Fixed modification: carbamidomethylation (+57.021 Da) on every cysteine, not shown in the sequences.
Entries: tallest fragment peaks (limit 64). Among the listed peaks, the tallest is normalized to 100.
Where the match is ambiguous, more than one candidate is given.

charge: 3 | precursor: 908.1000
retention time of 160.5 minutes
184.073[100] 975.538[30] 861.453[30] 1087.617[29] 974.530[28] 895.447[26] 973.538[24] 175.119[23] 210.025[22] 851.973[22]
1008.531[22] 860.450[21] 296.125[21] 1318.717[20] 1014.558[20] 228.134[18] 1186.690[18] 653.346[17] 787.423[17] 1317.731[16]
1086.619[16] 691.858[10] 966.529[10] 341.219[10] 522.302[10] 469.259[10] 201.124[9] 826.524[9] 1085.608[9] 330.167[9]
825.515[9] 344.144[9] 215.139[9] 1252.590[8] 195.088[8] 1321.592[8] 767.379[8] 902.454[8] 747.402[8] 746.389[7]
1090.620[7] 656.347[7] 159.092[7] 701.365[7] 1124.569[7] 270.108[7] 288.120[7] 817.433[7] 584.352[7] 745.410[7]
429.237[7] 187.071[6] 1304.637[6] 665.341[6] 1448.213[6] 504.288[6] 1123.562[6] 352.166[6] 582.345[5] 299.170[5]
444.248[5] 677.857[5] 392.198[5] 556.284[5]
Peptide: HGITIMNQIDECVGNLDDLFGFLT (prob. 0.90)
Calculated mass: 2721.2778 Da | Mass error: +0.1 ppm | Matched intensity: 15% | Bonds covered: 8 of 23 | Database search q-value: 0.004 | Source protein: Alpha-globin (Q91990) | Position in protein: 60-83 | Precursor neutral mass: 2721.278 Da | Specificity: one end was not made by the enzyme | Residues the ladder does not order: H1-G2, I3-I5, C12-T24
Interpreted peaks:
184.073[100](?) 975.538[30](?) 861.453[30](?) 1087.617[29](?) 974.530[28](?) 895.447[26](b8) 973.538[24](?) 175.119[23](?) 210.025[22](?) 851.973[22](?)
1008.531[22](b9) 860.450[21](?) 296.125[21](?) 1318.717[20](?) 1014.558[20](?) 228.134[18](?) 1186.690[18](?) 653.346[17](b6) 787.423[17](?) 1317.731[16](?)
1086.619[16](?) 691.858[10](?) 966.529[10](?) 341.219[10](?) 522.302[10](b5) 469.259[10](?) 201.124[9](?) 826.524[9](?) 1085.608[9](?) 330.167[9](?)
825.515[9](?) 344.144[9](?) 215.139[9](y2-H2O) 1252.590[8](b11) 195.088[8](b2) 1321.592[8](?) 767.379[8](b7) 902.454[8](?) 747.402[8](?) 746.389[7](?)
1090.620[7](?) 656.347[7](?) 159.092[7](?) 701.365[7](?) 1124.569[7](b10 M+1) 270.108[7](?) 288.120[7](?) 817.433[7](?) 584.352[7](?) 745.410[7](?)
429.237[7](?) 187.071[6](?) 1304.637[6](?) 665.341[6](?) 1448.213[6](?) 504.288[6](b5-H2O) 1123.562[6](b10) 352.166[6](?) 582.345[5](?) 299.170[5](?)
444.248[5](?) 677.857[5](?) 392.198[5](?) 556.284[5](?)

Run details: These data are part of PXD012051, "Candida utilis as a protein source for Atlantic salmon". Organism of origin: Salmo salar. Sample conditions: material: blood plasma. Protein digestion was performed with trypsin. Mass spectrometer: Q Exactive.